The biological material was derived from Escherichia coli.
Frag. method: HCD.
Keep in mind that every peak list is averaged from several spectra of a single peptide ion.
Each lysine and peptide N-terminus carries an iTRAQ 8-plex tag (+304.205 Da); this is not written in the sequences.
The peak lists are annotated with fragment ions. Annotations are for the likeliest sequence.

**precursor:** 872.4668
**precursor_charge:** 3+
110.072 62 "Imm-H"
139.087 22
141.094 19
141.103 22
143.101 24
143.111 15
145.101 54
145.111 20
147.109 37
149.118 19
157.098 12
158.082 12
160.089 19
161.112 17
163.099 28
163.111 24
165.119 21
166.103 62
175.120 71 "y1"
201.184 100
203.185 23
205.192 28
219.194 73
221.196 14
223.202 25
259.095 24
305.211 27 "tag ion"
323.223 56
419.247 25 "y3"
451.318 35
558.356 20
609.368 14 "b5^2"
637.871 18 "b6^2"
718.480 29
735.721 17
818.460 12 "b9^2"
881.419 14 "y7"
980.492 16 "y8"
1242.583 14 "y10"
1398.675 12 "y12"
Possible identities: {"KTHNQGVFDVYSPDMLR": "90%"}
Mods: only the fixed ones; Elemental formula: C102[13C]14H183N31[15N]2O33S; Matched intensity: 25%; Order not fixed by the main ion series: K1-Q5, F8-D9, Y11-D14, M15-L16